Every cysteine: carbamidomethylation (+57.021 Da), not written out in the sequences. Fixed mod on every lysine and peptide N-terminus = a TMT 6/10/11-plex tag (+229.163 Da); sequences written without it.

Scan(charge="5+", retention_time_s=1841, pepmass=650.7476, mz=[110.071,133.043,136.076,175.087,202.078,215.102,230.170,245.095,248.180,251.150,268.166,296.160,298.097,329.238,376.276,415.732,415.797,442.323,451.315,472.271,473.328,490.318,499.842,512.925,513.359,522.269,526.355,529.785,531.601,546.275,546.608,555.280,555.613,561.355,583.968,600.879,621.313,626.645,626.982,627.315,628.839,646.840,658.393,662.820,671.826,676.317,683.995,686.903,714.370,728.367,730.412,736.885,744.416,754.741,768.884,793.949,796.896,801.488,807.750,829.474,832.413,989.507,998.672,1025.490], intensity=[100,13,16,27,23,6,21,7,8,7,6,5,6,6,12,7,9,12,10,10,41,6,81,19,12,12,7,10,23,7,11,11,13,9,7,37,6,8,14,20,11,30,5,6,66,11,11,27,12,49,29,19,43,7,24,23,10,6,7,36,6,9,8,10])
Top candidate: VIACGVCHTDLHAVDGDW[+15.9949]PAKPK - 0.90
PTMs: oxidation on W18
Theoretical neutral mass: 3248.7043 Da
Precursor mass error: -0.8 ppm
Bond coverage: 19 of 22
Precursor neutral mass: 3248.702 Da
Order not shown by the fragments: C4-G5, H8-D10
Annotation: H immonium 110.071; C(cam) immonium 133.043; int. VD 215.102; whole tag 230.170; int. LH 251.150; int. CH 298.097; b1 329.238; y1 376.276; y3^2 415.797; b2 442.323; y4^2 451.315; y2 473.328; y5^2 499.842; b3 513.359; int. PAK 526.355; b12^3 531.601; b13^3 555.280; b13^3 iso1 555.613; y6^2 600.879; b15^3 626.645; b15^3 iso1 626.982; b15^3 iso2 627.315; y7^2 658.393; b10-H2O^2 662.820; b10^2 671.826; b17^3 683.995; y8^2 686.903; b11^2 728.367; b5 730.412; y9^2 744.416; y10^2 793.949; b12^2 796.896; a6 801.488; y17^3 807.750; b6 829.474; b13^2 832.413; b7 989.507; y5 998.672; b17^2 1025.490

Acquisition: Source organism: Chryseobacterium sp. P567. Sample conditions: strain: WX1; material: cells; time: 24 h; medium: doxycycline degradation medium. Proteolysis was carried out with trypsin. For these measurements the instrument was Orbitrap Exploris 480 and fragmentation was done by HCD.